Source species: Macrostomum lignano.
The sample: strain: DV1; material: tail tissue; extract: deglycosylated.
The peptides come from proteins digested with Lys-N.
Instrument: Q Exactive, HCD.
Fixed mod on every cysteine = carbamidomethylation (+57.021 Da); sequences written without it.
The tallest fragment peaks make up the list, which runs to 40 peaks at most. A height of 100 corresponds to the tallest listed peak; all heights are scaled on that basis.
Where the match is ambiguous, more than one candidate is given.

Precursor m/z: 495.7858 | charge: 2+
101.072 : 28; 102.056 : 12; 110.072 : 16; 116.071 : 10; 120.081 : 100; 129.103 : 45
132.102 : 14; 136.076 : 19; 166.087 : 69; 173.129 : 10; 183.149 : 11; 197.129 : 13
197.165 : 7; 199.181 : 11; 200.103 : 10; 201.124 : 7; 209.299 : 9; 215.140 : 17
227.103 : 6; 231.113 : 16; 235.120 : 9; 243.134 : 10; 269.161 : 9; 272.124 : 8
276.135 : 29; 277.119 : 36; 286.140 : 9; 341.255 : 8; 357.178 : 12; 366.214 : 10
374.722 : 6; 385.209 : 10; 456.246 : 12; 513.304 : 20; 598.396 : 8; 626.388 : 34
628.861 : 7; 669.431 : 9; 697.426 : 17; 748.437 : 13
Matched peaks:
101.072  immonium Q
120.081  immonium F
166.087  y1
200.103  int AQ
272.124  int VGD
276.135  y2-H2O
277.119  y2-NH3
286.140  int GDL
341.255  b3
357.178  int GDLA
385.209  int IVGD
513.304  b5
598.396  a6
626.388  b6
669.431  a7
697.426  b7
Peptide call: KIVGDLAQF
Match confidence: almost certain, 99%
PTMs: none
Formula: C46H75N11O13
Calculated mass: 989.5546 Da
Mass error: +2.5 ppm
Bonds covered: 5 of 8
Precursor neutral mass: 989.557 Da
Termini: one end was not made by the enzyme
Stretches of unproven order: K1-V3, G4-D5